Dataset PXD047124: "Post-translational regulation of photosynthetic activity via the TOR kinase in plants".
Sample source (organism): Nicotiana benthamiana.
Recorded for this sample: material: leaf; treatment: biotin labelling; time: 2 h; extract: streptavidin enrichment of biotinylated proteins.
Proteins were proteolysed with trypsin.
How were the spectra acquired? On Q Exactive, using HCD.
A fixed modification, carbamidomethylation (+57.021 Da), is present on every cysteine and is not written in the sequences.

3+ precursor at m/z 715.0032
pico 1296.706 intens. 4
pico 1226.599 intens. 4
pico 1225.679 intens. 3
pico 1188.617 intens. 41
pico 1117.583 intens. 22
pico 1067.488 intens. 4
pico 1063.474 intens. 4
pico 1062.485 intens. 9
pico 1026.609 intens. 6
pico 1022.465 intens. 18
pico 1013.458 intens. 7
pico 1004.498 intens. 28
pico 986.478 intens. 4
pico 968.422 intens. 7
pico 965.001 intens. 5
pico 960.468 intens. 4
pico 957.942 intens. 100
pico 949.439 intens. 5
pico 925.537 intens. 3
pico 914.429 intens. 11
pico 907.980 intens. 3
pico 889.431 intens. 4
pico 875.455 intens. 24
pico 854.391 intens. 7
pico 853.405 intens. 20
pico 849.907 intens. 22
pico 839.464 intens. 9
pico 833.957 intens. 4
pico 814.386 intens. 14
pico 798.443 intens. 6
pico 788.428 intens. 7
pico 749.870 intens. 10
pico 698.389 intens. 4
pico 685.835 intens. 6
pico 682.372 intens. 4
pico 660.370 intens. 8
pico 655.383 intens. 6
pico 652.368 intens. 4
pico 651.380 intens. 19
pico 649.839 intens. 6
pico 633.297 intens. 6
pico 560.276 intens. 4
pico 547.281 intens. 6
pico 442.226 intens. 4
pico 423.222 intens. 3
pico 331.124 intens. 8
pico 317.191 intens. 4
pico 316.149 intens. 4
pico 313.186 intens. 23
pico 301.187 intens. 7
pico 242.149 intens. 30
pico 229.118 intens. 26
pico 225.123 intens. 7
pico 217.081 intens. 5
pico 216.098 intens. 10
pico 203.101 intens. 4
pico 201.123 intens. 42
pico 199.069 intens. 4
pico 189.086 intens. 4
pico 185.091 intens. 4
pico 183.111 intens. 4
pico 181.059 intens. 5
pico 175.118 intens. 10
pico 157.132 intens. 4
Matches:
1. VESEAEQFRVN[Deamidated]GYSEIER (fairly confident)
Monoisotopic mass: 2141.9865 Da
Matched intensity: 45%
Backbone bonds with an ion: 11 of 17
Assigned peaks:
pico 1296.706 intens. 4 none
pico 1226.599 intens. 4 none
pico 1225.679 intens. 3 none
pico 1188.617 intens. 41 none
pico 1117.583 intens. 22 none
pico 1067.488 intens. 4 y9
pico 1063.474 intens. 4 none
pico 1062.485 intens. 9 none
pico 1026.609 intens. 6 none
pico 1022.465 intens. 18 y17++
pico 1013.458 intens. 7 y17-H2O++
pico 1004.498 intens. 28 none
pico 986.478 intens. 4 none
pico 968.422 intens. 7 y8
pico 965.001 intens. 5 none
pico 960.468 intens. 4 none
pico 957.942 intens. 100 y16++
pico 949.439 intens. 5 y16-NH3++
pico 925.537 intens. 3 none
pico 914.429 intens. 11 y15++
pico 907.980 intens. 3 none
pico 889.431 intens. 4 none
pico 875.455 intens. 24 none
pico 854.391 intens. 7 none
pico 853.405 intens. 20 y7
pico 849.907 intens. 22 y14++
pico 839.464 intens. 9 none
pico 833.957 intens. 4 none
pico 814.386 intens. 14 y13++
pico 798.443 intens. 6 none
pico 788.428 intens. 7 none
pico 749.870 intens. 10 y12++
pico 698.389 intens. 4 none
pico 685.835 intens. 6 y11++
pico 682.372 intens. 4 none
pico 660.370 intens. 8 none
pico 655.383 intens. 6 none
pico 652.368 intens. 4 none
pico 651.380 intens. 19 none
pico 649.839 intens. 6 none
pico 633.297 intens. 6 none
pico 560.276 intens. 4 none
pico 547.281 intens. 6 none
pico 442.226 intens. 4 none
pico 423.222 intens. 3 none
pico 331.124 intens. 8 none
pico 317.191 intens. 4 none
pico 316.149 intens. 4 b3
pico 313.186 intens. 23 none
pico 301.187 intens. 7 none
pico 242.149 intens. 30 none
pico 229.118 intens. 26 b2
pico 225.123 intens. 7 none
pico 217.081 intens. 5 internal-ES
pico 216.098 intens. 10 none
pico 203.101 intens. 4 none
pico 201.123 intens. 42 a2
pico 199.069 intens. 4 internal-ES-H2O
pico 189.086 intens. 4 internal-ES-CO
pico 185.091 intens. 4 none
pico 183.111 intens. 4 none
pico 181.059 intens. 5 none
pico 175.118 intens. 10 y1
pico 157.132 intens. 4 none